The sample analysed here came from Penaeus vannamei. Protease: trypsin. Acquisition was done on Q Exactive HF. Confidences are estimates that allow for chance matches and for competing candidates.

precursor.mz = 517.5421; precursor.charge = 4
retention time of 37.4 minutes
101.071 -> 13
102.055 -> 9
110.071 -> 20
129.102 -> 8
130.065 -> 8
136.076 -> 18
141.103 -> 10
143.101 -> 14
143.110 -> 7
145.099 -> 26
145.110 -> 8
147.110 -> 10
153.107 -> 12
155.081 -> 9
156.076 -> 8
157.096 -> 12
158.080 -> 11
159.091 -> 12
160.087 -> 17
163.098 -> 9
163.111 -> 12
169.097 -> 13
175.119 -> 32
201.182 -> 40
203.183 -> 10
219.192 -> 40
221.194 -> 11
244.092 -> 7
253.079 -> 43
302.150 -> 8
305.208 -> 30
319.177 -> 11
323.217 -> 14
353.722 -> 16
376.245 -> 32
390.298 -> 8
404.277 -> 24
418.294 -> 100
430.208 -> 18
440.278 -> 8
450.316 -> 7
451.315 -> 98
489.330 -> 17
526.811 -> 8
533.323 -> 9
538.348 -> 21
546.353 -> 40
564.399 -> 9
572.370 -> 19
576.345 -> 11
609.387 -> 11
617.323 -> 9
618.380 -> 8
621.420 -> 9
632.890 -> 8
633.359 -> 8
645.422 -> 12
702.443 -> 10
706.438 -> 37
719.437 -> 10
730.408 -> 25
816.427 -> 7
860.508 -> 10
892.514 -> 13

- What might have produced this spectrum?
  [iTRAQ8plex]-ALGVGASVQDEDGLK[iTRAQ8plex]
Confidence: 0.99

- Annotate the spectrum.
  - immonium Q, 101.071
- immonium E, 102.055
- tag ion, 305.208
- b1, 376.245
- y1, 451.315
- b2, 489.330
- b3, 546.353
- y2, 564.399
- y3, 621.420
- b4, 645.422
- b5, 702.443
- b7, 860.508

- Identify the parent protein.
  Peroxisomal multifunctional enzyme type 2 (C7M84_014959, A0A3R7QGV2), residues 348 to 362; it is shared, with other genes numbering 1.

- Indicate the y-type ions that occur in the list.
  y1, y2 and y3.